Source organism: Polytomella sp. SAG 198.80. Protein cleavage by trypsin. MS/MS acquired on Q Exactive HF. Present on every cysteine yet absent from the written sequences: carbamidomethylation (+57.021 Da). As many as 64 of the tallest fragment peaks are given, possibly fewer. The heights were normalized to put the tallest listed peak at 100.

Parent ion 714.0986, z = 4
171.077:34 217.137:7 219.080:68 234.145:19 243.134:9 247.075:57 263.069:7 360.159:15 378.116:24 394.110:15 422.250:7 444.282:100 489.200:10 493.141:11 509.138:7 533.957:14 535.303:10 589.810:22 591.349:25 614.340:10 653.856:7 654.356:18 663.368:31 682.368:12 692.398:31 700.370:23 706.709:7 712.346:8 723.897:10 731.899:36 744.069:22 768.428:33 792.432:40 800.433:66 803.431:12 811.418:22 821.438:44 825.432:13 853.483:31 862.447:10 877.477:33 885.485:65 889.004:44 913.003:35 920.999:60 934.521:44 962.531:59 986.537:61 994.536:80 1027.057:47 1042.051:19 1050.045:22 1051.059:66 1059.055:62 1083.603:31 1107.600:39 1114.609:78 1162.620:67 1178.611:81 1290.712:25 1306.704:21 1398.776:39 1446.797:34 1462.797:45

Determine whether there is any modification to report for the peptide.
Yes, the following: oxidation on M17.

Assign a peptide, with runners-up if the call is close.
DMMDMLEFAGLHGVKPM(ox)IETFPLSK
Probability: 0.98
Competing matches: n/a

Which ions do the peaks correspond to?
219.080,a2
234.145,y2
243.134,internal LE
247.075,b2
360.159,internal DML
378.116,b3
422.250,internal HGVK
444.282,y4
489.200,internal DMLE
493.141,b4
533.957,y14^3
589.810,y10^2
591.349,y5
614.340,y17^3
653.856,y11^2
692.398,y6
731.899,y13^2
744.069,y20^3
768.428,y14-CH4SO^2
800.433,y14^2
803.431,y7-H2O
821.438,y7
853.483,y16-CH4SO^2
885.485,y16^2
889.004,y17-CH4SO^2
920.999,y17^2
934.521,y8
994.536,y18^2
1027.057,y19-CH4SO^2
1050.045,y19-H2O^2
1059.055,y19^2
1114.609,y10-CH4SO
1178.611,y10
1306.704,y11
1462.797,y13

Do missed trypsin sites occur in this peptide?
No, none.

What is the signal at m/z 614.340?
At m/z 614.340: y17^3, corresponding to the last 17 residues (AGLHGVKPMIETFPLSK), charge 3+.